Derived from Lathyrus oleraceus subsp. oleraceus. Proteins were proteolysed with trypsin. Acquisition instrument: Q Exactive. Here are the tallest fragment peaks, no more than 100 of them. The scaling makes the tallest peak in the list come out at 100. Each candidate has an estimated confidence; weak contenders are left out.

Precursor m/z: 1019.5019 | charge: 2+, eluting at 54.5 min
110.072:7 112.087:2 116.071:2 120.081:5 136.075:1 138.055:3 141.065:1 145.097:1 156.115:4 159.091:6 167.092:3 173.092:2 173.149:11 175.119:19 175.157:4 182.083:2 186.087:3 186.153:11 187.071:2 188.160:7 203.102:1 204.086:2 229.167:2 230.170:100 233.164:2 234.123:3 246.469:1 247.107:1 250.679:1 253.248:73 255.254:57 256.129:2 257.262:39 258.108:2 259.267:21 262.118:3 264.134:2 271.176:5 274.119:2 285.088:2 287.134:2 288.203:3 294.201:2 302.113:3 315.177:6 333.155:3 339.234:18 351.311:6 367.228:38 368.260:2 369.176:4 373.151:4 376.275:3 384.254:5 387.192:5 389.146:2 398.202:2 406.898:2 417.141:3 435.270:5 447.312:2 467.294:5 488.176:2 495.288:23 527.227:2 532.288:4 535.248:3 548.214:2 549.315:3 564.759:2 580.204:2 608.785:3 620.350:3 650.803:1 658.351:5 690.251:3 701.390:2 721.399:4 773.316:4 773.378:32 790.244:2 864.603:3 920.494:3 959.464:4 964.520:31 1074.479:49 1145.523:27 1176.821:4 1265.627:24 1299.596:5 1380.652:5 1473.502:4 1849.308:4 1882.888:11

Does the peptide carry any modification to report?
Yes, it bears a TMT 6/10/11-plex tag on the N-terminus.

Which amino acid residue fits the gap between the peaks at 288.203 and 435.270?
gap=147.067; residue=phenylalanine (F); residue mass=147.068

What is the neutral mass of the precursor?
2036.989 Da, where the mass equals 2 times (m/z − 1.00728).

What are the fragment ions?
y1 +R at 175.119; y2 +L at 288.203; y3 +F at 435.270; y4 +N at 549.315; y5 +A at 620.350; y6 +T at 721.399; y9 +AAT at 964.520; y11 +WD at 1265.627; y12 +D at 1380.652; b1 +[TMT6plex]-H at 367.228; b2 +Q at 495.288; b3 +Y at 658.351; b4 +D at 773.378; b5 +W at 959.464; b6 +D at 1074.479; b7 +A at 1145.523; b8++ +A at 608.785; y2-NH3 at 271.176; y4-NH3 at 532.288; b9-H2O at 1299.596; a1 at 339.234; a2 at 467.294; internal-AT-CO at 145.097; internal-AT at 173.092; internal-AN at 186.087; internal-DA at 187.071; internal-TT at 203.102; internal-NF-CO at 234.123; internal-DAA at 258.108; internal-NF at 262.118; internal-DW-CO at 274.119; internal-TAN at 287.134; internal-DW at 302.113; internal-ANF at 333.155; internal-WDA at 373.151; internal-DWD at 417.141; internal-DWDA at 488.176; internal-YDWD at 580.204; immonium H at 110.072; immonium R-NH3 at 112.087; immonium F at 120.081; immonium Y at 136.075; immonium W at 159.091; intact tag at 230.170

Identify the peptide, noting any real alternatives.
[TMT6plex]-HQYDWDAATTANFLR (99%)

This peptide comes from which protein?
Xylose isomerase (KIW84_040385, A0A9D4XA28, Pisum sativum), residues 284 to 298.